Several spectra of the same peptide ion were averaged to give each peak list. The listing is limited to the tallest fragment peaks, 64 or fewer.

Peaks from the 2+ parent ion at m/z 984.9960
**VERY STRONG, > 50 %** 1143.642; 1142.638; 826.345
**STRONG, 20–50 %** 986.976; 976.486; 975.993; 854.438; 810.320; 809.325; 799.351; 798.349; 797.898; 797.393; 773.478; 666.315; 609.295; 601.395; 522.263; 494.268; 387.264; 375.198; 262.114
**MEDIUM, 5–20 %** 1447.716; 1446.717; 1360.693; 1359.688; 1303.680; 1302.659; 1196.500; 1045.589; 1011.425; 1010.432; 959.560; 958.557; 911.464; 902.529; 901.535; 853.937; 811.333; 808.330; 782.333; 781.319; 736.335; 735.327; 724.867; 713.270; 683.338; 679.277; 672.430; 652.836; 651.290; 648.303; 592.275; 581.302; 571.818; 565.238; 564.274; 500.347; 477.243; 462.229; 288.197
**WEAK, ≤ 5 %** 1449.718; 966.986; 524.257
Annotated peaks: 288.197 [y_2+ +LR]; 387.264 [y_3+ +V]; 500.347 [y_4+ +I]; 601.395 [y_5+ +T]; 672.430 [y_6+ +A]; 773.478 [y_7+ +T]; 902.529 [y_8+ +Q(deam)]; 959.560 [y_9+ +G]; 1143.642 [y_11+ +PS]; 1303.680 [y_12+ +C(cam)]; 1360.693 [y_13+ +G]; 1447.716 [y_14+ +S]; 797.898 [y_15++ +F]; 854.438 [y_16++ +I]; 911.464 [y_17++ +N]; 262.114 [b_2+ +FN]; 375.198 [b_3+ +I]; 522.263 [b_4+ +F]; 609.295 [b_5+ +S]; 666.315 [b_6+ +G]; 826.345 [b_7+ +C(cam)]; 1010.432 [b_9+ +PS]; 1196.500 [b_11+ +GQ(deam)]; 592.275 [b_5-NH3+]; 648.303 [b_6-H2O+]; 808.330 [b_7-H2O+]; 809.325 [b_7-NH3+]; 494.268 [a_4+]; 581.302 [a_5+]; 798.349 [a_7+]; 975.993 [parent-H2O++]; 976.486 [parent-NH3++]; 462.229 [NIFS internal]; 799.351 [a_7+ isotope]
Candidate sequences:
1. FNIFSGC(cam)PSGQ(deam)TATIVLR [99%]
Mods: carbamidomethylation on C7 and deamidation on Q11 | Formula: C87H137N23O27S | Intensity explained: 67% | Backbone bonds with an ion: 15 of 17

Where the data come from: The sample is from Zea mays. Fragmentation method: CID.